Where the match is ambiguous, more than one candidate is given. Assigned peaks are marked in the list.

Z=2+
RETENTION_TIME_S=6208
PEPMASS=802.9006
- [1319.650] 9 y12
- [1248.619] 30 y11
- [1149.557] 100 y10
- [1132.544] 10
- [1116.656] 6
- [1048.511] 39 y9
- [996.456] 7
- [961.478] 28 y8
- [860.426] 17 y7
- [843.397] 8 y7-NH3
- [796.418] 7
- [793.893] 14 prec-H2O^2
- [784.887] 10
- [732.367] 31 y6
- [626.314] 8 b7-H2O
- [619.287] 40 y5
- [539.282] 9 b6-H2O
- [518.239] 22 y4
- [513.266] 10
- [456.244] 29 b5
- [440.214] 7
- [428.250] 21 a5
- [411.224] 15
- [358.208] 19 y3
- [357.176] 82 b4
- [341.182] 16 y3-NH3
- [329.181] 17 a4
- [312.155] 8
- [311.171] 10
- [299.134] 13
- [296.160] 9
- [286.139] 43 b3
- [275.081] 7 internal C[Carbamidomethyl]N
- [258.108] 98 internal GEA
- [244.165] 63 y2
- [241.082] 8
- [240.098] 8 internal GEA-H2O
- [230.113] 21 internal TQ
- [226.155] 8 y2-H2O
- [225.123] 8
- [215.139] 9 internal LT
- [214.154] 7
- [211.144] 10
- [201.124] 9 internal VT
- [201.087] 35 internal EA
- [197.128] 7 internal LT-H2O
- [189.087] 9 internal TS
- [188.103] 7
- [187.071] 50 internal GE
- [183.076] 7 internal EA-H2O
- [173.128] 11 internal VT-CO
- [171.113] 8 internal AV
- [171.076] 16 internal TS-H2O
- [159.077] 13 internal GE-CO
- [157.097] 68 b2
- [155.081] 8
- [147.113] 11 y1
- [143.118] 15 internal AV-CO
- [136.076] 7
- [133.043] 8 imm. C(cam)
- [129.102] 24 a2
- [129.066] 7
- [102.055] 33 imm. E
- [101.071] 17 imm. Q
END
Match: VGEAVTSTQLTC[Carbamidomethyl]NPK
ID confidence: confident, 99%
Runners-up: none found
Calculated mass: 1603.7876 Da
Precursor mass error: -0.6 ppm
Explained intensity: 87%
Bonds covered: 13 of 14
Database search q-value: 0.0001
Residues whose order the peaks leave open: V1-G2

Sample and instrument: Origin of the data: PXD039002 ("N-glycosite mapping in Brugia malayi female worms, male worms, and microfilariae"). The sample comes from Brugia malayi. enzyme=trypsin. Spectra were acquired on Q Exactive.